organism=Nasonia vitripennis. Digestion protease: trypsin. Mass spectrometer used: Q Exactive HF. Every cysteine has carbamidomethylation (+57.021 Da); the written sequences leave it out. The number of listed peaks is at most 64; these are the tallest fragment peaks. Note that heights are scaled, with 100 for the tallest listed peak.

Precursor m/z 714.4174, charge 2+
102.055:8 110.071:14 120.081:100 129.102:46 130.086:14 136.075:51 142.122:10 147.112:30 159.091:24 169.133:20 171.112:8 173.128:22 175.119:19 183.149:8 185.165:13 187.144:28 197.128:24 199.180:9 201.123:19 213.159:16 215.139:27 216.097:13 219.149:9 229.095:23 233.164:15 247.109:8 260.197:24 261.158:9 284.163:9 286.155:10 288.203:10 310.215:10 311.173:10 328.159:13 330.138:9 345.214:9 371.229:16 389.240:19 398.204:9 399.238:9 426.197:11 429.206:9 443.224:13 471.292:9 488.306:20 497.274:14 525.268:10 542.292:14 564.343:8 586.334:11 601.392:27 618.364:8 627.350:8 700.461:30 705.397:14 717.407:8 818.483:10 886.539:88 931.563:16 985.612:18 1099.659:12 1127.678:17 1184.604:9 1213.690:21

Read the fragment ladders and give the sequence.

At charge 2+, a precursor m/z of 714.4174 gives a neutral mass of 1426.820 Da.

y series, read from the C-terminus, starting from water plus a proton (19.018):
y1 147.112: +128.094 = K
y2 260.197: +113.085 = L/I
y3 389.240: +129.043 = E
y4 488.306: +99.066 = V
y5 601.392: +113.086 = L/I
y6 700.461: +99.069 = V
y7 886.539: +186.078 = W
y8 985.612: +99.073 = V
y9 1099.659: +114.047 = N
y10 1213.690: +114.031 = N
The gap from the last y ion to the whole peptide (MH+) is 214.14, which corresponds to a gap consistent with L/I + T

From a start of one proton (1.007), the b ions read from the N-terminal end:
b2 215.139: +214.132 = a gap consistent with L/I + T
b4 443.224: +228.085 = a gap consistent with M + P, or N + N
b5 542.292: +99.068 = V

Partial sequence: {214.132}NNVWVLVELK. L stands for leucine or isoleucine, which have the same mass.

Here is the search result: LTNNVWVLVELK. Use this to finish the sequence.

LT accounts for the 214.132 gap (calc. 214.132).
The whole peptide comes to 1426.818 Da, against 1426.820 measured.

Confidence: very high, 99%
Fragment ions:
147.112,y1
260.197,y2
389.240,y3
488.306,y4
601.392,y5
700.461,y6
886.539,y7
985.612,y8
1099.659,y9
1213.690,y10
215.139,b2
443.224,b4
542.292,b5
129.102,y1-H2O
130.086,y1-NH3
371.229,y3-H2O
197.128,b2-H2O
311.173,b3-H2O
426.197,b4-NH3
525.268,b5-NH3
187.144,a2
185.165,internal VL-CO
213.159,internal VL
216.097,internal TN
229.095,internal NN
286.155,internal VW
328.159,internal NNV
330.138,internal TNN
399.238,internal WVL
429.206,internal TNNV
102.055,imm(E)
159.091,imm(W)